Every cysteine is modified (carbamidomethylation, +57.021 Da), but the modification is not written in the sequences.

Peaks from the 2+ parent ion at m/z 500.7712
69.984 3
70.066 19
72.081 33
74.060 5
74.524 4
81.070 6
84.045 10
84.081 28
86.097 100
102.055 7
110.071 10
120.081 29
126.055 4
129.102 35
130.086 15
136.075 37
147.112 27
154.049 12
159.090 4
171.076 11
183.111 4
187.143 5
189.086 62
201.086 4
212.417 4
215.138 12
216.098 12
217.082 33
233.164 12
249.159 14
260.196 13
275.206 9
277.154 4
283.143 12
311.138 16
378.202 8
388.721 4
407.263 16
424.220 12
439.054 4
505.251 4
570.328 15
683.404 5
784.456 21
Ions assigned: 74.06 T immonium, 84.05 E-H2O immonium, 84.08 K-NH3 immonium, 86.10 L/I immonium, 102.06 E immonium, 120.08 F immonium, 129.10 y(1)-H2O+, 130.09 y(1)-NH3+, 136.08 Y immonium, 147.11 y(1)+, 187.14 internal TL-CO, 189.09 a(2)+, 215.14 internal TL, 217.08 b(2)+, 260.20 y(2)+, 277.15 y(4)-NH3++, 283.14 internal YF-CO, 311.14 internal YF, 378.20 internal TLY, 407.26 y(3)+, 424.22 internal LYF, 570.33 y(4)+, 683.40 y(5)+, 784.46 y(6)+
What it could be: {"SETLYFIK": "very high"}
Mods: none
Chemical formula: C48H73N9O14
Protein: Glycosyl hydrolase family 67 N-terminus (SAMN05444388_11734, A0A1M5VFU3)
Protein positions: 173-180
Observed mass: 999.528 Da
Order not fixed by the main ion series: S1-E2

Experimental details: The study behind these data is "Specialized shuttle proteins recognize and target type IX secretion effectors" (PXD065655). The analysed material came from Flavobacterium johnsoniae. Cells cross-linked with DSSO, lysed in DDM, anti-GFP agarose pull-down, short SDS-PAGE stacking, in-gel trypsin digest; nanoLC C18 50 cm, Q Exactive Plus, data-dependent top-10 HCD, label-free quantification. Recorded for this sample: strain: CJ1827 (streptomycin-resistant derivative of ATCC 17061); material: cell lysate; medium: Casitone Yeast Extract (CYE); extract: anti-GFP co-immunoprecipitation after DSSO cross-linking. Digestion enzyme: trypsin. Instrument of acquisition: Q Exactive Plus. These are deconvoluted peaks, so an ion of higher charge, the precursor included, can appear at its 1+ m/z.